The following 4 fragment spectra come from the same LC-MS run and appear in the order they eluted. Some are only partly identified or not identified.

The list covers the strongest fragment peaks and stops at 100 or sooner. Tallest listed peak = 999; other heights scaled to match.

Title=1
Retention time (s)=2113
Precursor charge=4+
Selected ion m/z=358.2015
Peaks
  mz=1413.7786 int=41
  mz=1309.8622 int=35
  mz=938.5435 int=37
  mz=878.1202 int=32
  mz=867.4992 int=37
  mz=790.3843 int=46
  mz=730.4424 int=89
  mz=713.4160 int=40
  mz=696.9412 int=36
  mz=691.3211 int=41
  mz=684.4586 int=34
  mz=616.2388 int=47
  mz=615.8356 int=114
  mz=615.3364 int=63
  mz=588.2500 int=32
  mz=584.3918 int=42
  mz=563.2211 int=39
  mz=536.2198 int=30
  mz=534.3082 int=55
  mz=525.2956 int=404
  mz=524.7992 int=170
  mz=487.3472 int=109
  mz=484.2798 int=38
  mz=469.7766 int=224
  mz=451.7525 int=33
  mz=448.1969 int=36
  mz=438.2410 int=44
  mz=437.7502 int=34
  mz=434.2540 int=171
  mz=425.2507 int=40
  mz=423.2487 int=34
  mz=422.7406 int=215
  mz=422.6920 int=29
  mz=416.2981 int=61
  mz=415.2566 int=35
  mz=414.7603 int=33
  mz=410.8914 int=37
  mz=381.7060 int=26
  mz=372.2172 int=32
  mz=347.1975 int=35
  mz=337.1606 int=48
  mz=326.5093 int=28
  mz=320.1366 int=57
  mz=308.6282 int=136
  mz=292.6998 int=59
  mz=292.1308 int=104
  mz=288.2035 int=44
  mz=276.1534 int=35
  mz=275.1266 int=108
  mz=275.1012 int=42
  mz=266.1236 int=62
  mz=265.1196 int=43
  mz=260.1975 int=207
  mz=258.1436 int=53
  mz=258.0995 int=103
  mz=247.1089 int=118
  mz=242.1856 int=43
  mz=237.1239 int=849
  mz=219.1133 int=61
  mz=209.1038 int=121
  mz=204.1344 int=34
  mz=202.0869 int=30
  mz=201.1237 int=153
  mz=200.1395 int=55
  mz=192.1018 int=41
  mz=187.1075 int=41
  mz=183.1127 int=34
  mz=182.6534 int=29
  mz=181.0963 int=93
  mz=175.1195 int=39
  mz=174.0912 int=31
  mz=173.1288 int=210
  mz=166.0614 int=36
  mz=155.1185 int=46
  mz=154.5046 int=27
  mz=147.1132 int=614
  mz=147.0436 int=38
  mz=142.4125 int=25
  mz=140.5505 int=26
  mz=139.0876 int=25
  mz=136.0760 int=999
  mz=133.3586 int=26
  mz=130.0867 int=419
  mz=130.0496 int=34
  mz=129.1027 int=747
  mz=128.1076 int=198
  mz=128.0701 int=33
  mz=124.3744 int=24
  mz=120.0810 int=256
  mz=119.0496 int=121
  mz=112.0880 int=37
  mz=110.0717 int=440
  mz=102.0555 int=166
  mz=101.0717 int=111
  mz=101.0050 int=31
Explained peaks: y1 at 147.1132 | y2 at 260.1975 | y6 at 730.4424 | y7 at 867.4992 | y7²⁺ at 434.2540 | y8 at 938.5435 | y8²⁺ at 469.7766 | y10²⁺ at 615.3364 | b2 at 201.1237 | y1-H2O at 129.1027 | y1-NH3 at 130.0867 | y2-H2O at 242.1856 | y6-NH3 at 713.4160 | y7-H2O²⁺ at 425.2507 | y9-H2O²⁺ at 524.7992 | y9-NH3²⁺ at 525.2956 | b2-H2O at 183.1127 | a2 at 173.1288 | AH internal at 209.1038 | TY-CO internal at 237.1239 | TY-H2O internal at 247.1089 | TY internal at 265.1196 | HQ internal at 266.1236 | YQ internal at 292.1308 | QAH internal at 337.1606 | imm(Q) at 101.0717 | imm(H) at 110.0717 | imm(Y) at 136.0760
First choice: VTYQAHQDKVIK
Chance of being right: 99%
Not ruled out: none found
Matched intensity: 64%
Backbone bonds with an ion: 6 of 11
Taxon: Homo sapiens

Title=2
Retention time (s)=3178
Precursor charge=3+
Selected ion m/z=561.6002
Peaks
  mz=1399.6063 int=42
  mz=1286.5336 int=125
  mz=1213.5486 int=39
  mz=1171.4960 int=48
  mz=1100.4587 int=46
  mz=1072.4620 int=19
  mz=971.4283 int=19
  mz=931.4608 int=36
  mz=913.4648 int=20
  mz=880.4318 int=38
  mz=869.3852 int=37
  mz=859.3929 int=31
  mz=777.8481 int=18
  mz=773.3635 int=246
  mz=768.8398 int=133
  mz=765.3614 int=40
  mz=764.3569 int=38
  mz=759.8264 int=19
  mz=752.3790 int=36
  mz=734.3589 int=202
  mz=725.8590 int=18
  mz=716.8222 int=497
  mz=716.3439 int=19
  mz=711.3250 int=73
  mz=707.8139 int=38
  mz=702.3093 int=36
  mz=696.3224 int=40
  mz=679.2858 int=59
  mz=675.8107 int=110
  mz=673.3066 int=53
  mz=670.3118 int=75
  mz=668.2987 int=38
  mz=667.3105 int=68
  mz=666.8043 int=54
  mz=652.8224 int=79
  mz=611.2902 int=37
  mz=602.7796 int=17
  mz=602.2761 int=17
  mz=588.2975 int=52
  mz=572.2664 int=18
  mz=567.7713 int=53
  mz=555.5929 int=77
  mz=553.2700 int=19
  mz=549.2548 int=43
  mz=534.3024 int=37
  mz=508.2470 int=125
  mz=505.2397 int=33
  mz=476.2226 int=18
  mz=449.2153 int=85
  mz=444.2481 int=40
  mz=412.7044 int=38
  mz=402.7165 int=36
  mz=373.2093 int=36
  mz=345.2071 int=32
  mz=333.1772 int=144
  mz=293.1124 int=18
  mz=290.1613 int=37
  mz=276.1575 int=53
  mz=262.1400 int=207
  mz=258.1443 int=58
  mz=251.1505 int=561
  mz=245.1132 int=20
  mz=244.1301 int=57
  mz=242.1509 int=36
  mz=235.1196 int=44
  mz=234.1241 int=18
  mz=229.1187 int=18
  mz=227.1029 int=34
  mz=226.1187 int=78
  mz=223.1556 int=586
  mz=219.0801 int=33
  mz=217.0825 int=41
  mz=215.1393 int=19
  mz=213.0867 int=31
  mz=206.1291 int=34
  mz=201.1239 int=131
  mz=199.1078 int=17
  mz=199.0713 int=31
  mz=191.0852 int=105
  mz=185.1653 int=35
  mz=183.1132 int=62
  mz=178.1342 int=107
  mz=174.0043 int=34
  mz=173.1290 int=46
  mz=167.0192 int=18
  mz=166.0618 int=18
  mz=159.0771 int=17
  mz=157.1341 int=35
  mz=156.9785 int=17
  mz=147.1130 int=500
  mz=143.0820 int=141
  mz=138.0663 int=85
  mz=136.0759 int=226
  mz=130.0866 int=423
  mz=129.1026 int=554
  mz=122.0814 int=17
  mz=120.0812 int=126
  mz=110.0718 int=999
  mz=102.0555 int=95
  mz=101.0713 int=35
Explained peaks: y1 at 147.1130 | y2 at 262.1400 | y3 at 333.1772 | y5 at 549.2548 | y6 at 696.3224 | y8²⁺ at 508.2470 | y11²⁺ at 673.3066 | y12²⁺ at 716.8222 | y13²⁺ at 773.3635 | b2 at 251.1505 | b5 at 553.2700 | b6 at 668.2987 | b7²⁺ at 412.7044 | b9²⁺ at 567.7713 | b10²⁺ at 611.2902 | b11²⁺ at 675.8107 | b12²⁺ at 711.3250 | b13²⁺ at 768.8398 | y1-H2O at 129.1026 | y1-NH3 at 130.0866 | y2-H2O at 244.1301 | y2-NH3 at 245.1132 | y12-H2O²⁺ at 707.8139 | y13-H2O²⁺ at 764.3569 | b10-H2O²⁺ at 602.2761 | b10-NH3²⁺ at 602.7796 | b11-H2O²⁺ at 666.8043 | a2 at 223.1556 | precursor-H2O³⁺ at 555.5929 | LS-CO internal at 173.1290 | LS-H2O internal at 183.1132 | SE-H2O internal at 199.0713 | LS internal at 201.1239 | SE internal at 217.0825 | imm(Q) at 101.0713 | imm(E) at 102.0555 | imm(H) at 110.0718 | imm(F) at 120.0812 | imm(Y) at 136.0759 | b11-H2O²⁺ 13C at 667.3105
First choice: HLSSQN[+0.9840]RYFSEADK
Chance of being right: 95%
Not ruled out: none found
Matched intensity: 72%
Backbone bonds with an ion: 12 of 13
Taxon: Homo sapiens

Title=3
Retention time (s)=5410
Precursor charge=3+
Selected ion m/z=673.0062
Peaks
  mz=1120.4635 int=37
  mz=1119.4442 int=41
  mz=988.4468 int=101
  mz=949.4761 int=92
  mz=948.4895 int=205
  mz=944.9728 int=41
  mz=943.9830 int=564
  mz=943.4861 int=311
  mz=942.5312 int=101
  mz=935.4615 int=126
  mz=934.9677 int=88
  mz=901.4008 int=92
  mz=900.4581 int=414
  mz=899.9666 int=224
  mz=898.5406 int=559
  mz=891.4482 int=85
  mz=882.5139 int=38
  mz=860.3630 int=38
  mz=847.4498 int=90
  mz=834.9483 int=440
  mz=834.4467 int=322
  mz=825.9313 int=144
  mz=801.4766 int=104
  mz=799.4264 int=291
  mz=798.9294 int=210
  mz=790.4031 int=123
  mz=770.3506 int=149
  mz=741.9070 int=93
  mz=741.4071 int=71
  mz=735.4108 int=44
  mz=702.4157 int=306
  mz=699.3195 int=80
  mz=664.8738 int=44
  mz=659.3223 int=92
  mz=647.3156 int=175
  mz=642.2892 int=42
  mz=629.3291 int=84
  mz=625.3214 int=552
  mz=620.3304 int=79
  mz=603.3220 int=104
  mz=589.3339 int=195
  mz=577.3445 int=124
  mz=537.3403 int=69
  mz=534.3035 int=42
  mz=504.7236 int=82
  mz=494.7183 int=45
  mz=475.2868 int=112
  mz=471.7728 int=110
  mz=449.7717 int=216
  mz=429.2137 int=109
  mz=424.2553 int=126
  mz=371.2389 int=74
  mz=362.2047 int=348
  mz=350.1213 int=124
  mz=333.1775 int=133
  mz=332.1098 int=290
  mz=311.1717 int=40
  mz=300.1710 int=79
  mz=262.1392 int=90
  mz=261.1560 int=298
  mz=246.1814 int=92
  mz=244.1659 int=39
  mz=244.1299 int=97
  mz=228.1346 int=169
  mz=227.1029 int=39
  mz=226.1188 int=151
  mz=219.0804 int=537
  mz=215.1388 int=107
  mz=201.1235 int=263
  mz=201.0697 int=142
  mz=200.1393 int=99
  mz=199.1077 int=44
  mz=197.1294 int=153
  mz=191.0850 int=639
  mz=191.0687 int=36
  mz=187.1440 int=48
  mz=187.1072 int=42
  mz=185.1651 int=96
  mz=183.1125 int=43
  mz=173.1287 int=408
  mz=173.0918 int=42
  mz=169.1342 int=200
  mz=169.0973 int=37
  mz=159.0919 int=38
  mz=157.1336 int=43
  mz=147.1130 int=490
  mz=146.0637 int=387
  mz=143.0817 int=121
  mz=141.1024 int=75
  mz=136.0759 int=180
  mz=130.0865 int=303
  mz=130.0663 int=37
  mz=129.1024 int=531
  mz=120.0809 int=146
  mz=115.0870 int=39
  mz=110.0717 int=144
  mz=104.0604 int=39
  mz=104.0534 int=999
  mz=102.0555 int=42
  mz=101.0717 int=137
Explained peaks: y1 at 147.1130 | y2 at 261.1560 | y3 at 362.2047 | y4 at 475.2868 | y5 at 589.3339 | y6 at 702.4157 | y8 at 898.5406 | y8²⁺ at 449.7717 | y13²⁺ at 741.9070 | y14²⁺ at 798.9294 | y15²⁺ at 834.4467 | y16²⁺ at 899.9666 | y17²⁺ at 943.4861 | y17³⁺ at 629.3291 | b2 at 219.0804 | b3 at 350.1213 | y1-H2O at 129.1024 | y1-NH3 at 130.0865 | y2-NH3 at 244.1299 | y3-NH3²⁺ at 173.0918 | y15-NH3²⁺ at 825.9313 | y16-NH3²⁺ at 891.4482 | y17-NH3²⁺ at 934.9677 | b2-H2O at 201.0697 | b3-H2O at 332.1098 | a2 at 191.0850 | PV-CO internal at 169.1342 | IT-CO internal at 187.1440 | PV internal at 197.1294 | LN-CO internal at 200.1393 | IT internal at 215.1388 | QP internal at 226.1188 | LN internal at 228.1346 | PVLN internal at 424.2553 | PVLNI internal at 537.3403 | imm(Q) at 101.0717 | imm(M) at 104.0534 | y14²⁺ 13C at 799.4264 | y15²⁺ 13C at 834.9483 | y17-NH3²⁺ 13C at 935.4615 | y17²⁺ 13C at 943.9830
First choice: MSMANRGQN[+0.9840]QPVLNITNK
Chance of being right: 45%
Not ruled out: MSMANRGQNQ[+0.9840]PVLNITNK - 25%; MSMANRGQ[+0.9840]NQPVLNITNK - 15%; MSMAN[+0.9840]RGQNQPVLNITNK - 5%
Positional isomers that this scan does not fully resolve.
Taxon: Homo sapiens

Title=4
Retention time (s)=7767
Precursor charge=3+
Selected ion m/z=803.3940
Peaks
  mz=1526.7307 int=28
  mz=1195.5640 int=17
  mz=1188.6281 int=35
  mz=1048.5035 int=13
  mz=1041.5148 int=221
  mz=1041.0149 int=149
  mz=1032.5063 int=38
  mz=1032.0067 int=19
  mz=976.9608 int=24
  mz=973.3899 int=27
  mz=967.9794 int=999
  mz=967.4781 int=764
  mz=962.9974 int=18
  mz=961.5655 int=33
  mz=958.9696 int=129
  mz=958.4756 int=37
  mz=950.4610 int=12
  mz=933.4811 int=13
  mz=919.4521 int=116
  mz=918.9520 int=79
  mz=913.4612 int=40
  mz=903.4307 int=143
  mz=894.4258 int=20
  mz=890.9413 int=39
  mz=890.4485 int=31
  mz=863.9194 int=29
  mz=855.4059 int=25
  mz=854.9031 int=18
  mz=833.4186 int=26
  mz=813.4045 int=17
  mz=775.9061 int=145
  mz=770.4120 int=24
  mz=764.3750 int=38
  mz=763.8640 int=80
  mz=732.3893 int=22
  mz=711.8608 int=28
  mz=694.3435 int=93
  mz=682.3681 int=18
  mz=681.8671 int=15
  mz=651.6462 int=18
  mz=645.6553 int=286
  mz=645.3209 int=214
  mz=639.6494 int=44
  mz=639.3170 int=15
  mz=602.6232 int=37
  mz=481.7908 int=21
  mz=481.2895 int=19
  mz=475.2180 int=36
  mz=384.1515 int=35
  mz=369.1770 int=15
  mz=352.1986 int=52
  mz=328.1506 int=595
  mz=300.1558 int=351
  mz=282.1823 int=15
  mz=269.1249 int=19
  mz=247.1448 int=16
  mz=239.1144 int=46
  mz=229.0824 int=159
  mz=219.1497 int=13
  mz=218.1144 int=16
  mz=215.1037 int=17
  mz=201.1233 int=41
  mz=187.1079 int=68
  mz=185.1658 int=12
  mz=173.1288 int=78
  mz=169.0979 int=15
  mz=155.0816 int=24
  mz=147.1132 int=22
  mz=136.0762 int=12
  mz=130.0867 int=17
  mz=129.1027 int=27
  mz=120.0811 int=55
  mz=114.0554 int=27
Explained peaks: y1 at 147.1132 | y8 at 961.5655 | y8²⁺ at 481.2895 | y12²⁺ at 681.8671 | y13²⁺ at 732.3893 | y14²⁺ at 775.9061 | y15²⁺ at 833.4186 | y16²⁺ at 890.4485 | y17²⁺ at 918.9520 | y18²⁺ at 967.4781 | y19²⁺ at 1041.0149 | y19³⁺ at 694.3435 | b1 at 114.0554 | b2 at 229.0824 | b3 at 328.1506 | b4 at 475.2180 | y1-H2O at 129.1027 | y1-NH3 at 130.0867 | y18-H2O²⁺ at 958.4756 | y18-NH3²⁺ at 958.9696 | y19-H2O²⁺ at 1032.0067 | y19-NH3²⁺ at 1032.5063 | a3 at 300.1558 | PG internal at 155.0816 | DV-CO internal at 187.1079 | DV internal at 215.1037 | VF-CO internal at 219.1497 | VF internal at 247.1448 | PGN internal at 269.1249 | PGND internal at 384.1515 | imm(F) at 120.0811 | y8²⁺ 13C at 481.7908 | y12²⁺ 13C at 682.3681 | y17²⁺ 13C at 919.4521 | y18²⁺ 13C at 967.9794 | y19²⁺ 13C at 1041.5148
First choice: [+42.0106]-ADVFPGNDSTASQDVANRFARK
Chance of being right: 99%
Not ruled out: none found
Matched intensity: 74%
Backbone bonds with an ion: 12 of 21
Taxon: Homo sapiens

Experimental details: The sample was taken from Homo sapiens. Conditions of this sample: method: Q Exactive, LC-MS/MS. The peptides result from digestion with trypsin. These are HCD spectra.